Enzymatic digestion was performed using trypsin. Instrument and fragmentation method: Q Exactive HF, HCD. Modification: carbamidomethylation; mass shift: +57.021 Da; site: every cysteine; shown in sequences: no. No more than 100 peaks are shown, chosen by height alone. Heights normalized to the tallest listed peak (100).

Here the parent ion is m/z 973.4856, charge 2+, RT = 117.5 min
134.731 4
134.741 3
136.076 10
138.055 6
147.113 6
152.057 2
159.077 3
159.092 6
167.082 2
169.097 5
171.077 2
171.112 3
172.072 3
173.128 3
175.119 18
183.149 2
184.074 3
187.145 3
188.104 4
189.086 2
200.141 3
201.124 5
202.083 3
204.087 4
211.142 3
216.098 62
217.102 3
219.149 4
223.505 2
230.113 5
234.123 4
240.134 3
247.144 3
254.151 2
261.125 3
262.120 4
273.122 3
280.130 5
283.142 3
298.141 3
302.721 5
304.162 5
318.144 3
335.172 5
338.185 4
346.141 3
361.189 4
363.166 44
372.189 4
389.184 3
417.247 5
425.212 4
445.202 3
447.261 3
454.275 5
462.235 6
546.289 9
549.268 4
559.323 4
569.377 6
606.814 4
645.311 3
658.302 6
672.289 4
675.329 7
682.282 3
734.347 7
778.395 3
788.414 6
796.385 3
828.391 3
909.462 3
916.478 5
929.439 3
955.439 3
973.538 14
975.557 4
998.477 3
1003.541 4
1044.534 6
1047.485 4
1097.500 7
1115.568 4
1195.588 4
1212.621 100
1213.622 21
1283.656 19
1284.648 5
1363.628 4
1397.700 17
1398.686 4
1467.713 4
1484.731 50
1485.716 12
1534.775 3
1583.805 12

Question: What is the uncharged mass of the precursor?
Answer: Using (m/z − 1.00728) × 2, the mass is 1944.957 Da.

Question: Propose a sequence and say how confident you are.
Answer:
#1 TNFVSNAPAQQLEEIER 0.99

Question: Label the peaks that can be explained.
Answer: 175.119: y1 | 304.162: y2 | 417.247: y3 | 546.289: y4 | 675.329: y5 | 788.414: y6 | 916.478: y7 | 1044.534: y8 | 1115.568: y9 | 1212.621: y10 | 606.814: y10²⁺ | 1283.656: y11 | 1397.700: y12 | 1484.731: y13 | 1583.805: y14 | 216.098: b2 | 363.166: b3 | 462.235: b4 | 549.268: b5 | 734.347: b7 | 658.302: y5-NH3 | 1195.588: y10-NH3 | 1467.713: y13-NH3 | 346.141: b3-NH3 | 188.104: a2 | 335.172: a3 | 169.097: internal AP | 202.083: internal SN | 219.149: internal FV-CO | 234.123: internal NF-CO | 240.134: internal APA | 247.144: internal FV | 262.120: internal NF | 273.122: internal SNA | 283.142: internal NAP | 361.189: internal NFV | 372.189: internal VSNA | 425.212: internal PAQQ | 217.102: b2 isotope | 1213.622: y10 isotope | 1284.648: y11 isotope

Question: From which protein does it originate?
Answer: Serine/threonine-protein phosphatase 6 regulatory subunit (saps-1, B2D6K9, Caenorhabditis elegans), residues 286 to 302.